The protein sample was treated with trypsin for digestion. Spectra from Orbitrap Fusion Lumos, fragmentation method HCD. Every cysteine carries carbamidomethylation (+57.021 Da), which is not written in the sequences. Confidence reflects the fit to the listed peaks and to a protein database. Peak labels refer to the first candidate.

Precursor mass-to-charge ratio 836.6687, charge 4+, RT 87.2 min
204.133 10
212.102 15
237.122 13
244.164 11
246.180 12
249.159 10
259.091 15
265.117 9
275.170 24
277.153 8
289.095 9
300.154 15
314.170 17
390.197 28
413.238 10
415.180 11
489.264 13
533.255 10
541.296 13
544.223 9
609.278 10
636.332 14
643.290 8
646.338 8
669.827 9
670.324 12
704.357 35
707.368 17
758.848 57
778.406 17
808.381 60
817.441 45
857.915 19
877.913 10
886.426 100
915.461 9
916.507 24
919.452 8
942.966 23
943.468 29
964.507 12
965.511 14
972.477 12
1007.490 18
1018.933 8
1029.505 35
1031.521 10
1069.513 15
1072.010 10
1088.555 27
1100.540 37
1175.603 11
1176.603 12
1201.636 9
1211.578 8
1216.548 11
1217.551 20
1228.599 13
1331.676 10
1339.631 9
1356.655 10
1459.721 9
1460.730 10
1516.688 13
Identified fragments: {"y18^2": 886.426, "y16^2": 808.381, "y15^2": 758.848, "b7": 817.441, "y12": 1100.540, "y11": 1029.505, "b6": 704.357, "y19^2 iso1": 943.468, "y4": 390.197, "b10": 1088.555, "y3": 275.170, "b8": 916.507, "y19^2": 942.966, "y17^2": 857.915, "y20^2": 1007.490, "b3": 314.170, "y7": 707.368, "y8": 778.406, "internal EE": 259.091, "internal AQ[+0.9840]V": 300.154, "y6": 636.332, "y5": 489.264, "b5": 541.296, "y15": 1516.688, "y13": 1228.599, "y10": 972.477, "y14-17^2": 670.324, "internal DGLE": 415.180, "y2": 204.133, "y18-17^2": 877.913, "y21^2": 1072.010, "b4": 413.238, "y14": 1356.655, "internal YL-28": 249.159, "b13 iso1": 1460.730, "y14-18^2": 669.827, "y9": 915.461, "b13": 1459.721, "b11": 1201.636, "internal CQ": 289.095, "y14-17": 1339.631, "y13-17": 1211.578, "internal YL": 277.153}
Call: IAQ[+0.9840]VQYLVDGLEEIGVVCQQAGGHAAFVDAGK
Confidence: highly likely
Chemical formula: C147H231N39O48S
Calculated mass: 3342.6554 Da
Precursor mass error: -2.9 ppm
Intensity explained: 79%
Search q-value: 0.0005
Precursor neutral mass: 3342.646 Da
Order taken from the database: I1-Q3, D9-G10, G31-K32